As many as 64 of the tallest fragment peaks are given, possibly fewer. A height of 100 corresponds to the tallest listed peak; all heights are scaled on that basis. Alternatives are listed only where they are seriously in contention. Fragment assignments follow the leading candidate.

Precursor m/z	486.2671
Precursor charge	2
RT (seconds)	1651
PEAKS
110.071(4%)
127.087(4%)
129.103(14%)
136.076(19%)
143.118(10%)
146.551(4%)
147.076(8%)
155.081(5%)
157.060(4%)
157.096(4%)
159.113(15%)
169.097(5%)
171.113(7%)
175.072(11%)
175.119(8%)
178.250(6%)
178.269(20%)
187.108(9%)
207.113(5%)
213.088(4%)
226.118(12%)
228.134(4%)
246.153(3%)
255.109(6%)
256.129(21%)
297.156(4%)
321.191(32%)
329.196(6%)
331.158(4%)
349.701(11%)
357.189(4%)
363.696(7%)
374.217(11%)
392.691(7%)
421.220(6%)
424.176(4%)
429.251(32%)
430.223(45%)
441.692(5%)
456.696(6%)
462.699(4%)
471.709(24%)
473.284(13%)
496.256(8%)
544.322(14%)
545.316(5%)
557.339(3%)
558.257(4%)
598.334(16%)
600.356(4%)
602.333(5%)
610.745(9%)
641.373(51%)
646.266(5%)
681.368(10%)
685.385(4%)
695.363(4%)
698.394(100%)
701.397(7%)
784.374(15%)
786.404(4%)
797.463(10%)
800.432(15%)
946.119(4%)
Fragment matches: 175.12 is y1 +R; 374.22 is y3 +QA; 473.28 is y4 +V; 544.32 is y5 +A; 641.37 is y6 +P; 321.19 is y6^2; 698.39 is y7 +G; 349.70 is y7^2; 797.46 is y8 +V; 175.07 is b2 +SS; 331.16 is b4 +VG; 357.19 is y3-NH3; 681.37 is y7-NH3; 157.06 is b2-H2O; 256.13 is b3-H2O; 147.08 is a2; 127.09 is int(GP-CO); 129.10 is int(VG-CO); 143.12 is int(AV-CO); 155.08 is int(GP); 157.10 is int(VG); 159.11 is int(SV-CO); 169.10 is int(PA); 171.11 is int(AV); 187.11 is int(SV); 226.12 is int(GPA); 228.13 is int(VQ)
Match: SSVGPAVQAR, near certain, 99%
Mods: none
Elemental formula: C40H70N14O14
Calculated monoisotopic mass: 970.5196 Da
Intensity explained: 55%
Bond coverage: 7 of 9
Protein's organism: Homo sapiens
Measured neutral mass: 970.520 Da

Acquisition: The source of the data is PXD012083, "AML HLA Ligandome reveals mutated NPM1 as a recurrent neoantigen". organism=Homo sapiens. Conditions of this sample: clinical group: acute myeloid leukemia; extract: HLA-bound peptides (immunoprecipitation). No digest: the peptides were measured without adding a protease. Fragmentation used: HCD.